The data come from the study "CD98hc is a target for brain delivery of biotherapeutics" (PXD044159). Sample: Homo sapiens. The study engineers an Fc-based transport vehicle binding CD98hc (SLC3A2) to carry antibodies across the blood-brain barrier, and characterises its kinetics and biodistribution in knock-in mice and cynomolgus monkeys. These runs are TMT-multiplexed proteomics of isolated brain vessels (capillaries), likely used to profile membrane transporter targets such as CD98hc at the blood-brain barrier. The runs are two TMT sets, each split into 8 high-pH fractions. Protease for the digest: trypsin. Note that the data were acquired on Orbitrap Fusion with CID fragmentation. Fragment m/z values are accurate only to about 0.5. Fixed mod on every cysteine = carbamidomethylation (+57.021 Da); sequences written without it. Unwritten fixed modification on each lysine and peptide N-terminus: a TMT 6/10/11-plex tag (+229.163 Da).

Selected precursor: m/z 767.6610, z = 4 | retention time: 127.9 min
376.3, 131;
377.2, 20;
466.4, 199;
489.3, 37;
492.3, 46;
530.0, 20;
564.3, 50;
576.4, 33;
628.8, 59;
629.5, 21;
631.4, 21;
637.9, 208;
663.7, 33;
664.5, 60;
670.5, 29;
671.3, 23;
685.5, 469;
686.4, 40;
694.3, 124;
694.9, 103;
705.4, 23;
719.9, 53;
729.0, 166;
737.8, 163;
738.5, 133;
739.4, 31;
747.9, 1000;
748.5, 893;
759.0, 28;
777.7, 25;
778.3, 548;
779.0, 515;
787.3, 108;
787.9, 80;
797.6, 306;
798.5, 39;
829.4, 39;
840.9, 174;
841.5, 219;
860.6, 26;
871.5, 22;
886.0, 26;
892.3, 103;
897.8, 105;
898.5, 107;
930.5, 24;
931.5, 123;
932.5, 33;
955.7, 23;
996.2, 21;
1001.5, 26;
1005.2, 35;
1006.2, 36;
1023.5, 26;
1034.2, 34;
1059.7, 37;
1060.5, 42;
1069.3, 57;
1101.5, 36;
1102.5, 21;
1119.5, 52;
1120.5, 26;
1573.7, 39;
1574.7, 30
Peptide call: GDTPASATAGDTLSVPAPAVQPEESLK (prob. 0.99)
Modified residues: only the fixed ones | Calculated monoisotopic mass: 3066.6127 Da | Precursor error: +0.7 ppm | Intensity explained: 59% | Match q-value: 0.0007 | Protein match: Isoform 2 of MICOS complex subunit MIC60 (IMMT, Q16891-2) | Residues: 133-159 | Organism: Homo sapiens | Observed mass: 3066.615 Da | Order not fixed by the main ion series: G1-A7, G10-T12, P16-A17, P18-A19, P22-E23
Ions assigned:
mz,ion
376.3,y1 +K
489.3,y2 +L
576.4,y3 +S
705.4,y4 +E
931.5,y6 +PE
466.4,y6^2
1059.7,y7 +Q
747.9,y12^2
797.6,y13^2 +V
840.9,y14^2 +S
897.8,y15^2 +L
1034.2,y18^2 +GDT
829.4,b7
930.5,b8 +T
1001.5,b9 +A
637.9,b12^2 +GDT
694.3,b13^2 +L
737.8,b14^2 +S
1573.7,b15 +V
787.3,b15^2
871.5,b17^2 +PA
955.7,b19^2 +PA
1005.2,b20^2 +V
1069.3,b21^2 +Q
685.5,b13-H2O^2
729.0,b14-H2O^2
778.3,b15-H2O^2
377.2,y1 iso1
932.5,y6 iso1
1574.7,b15 iso1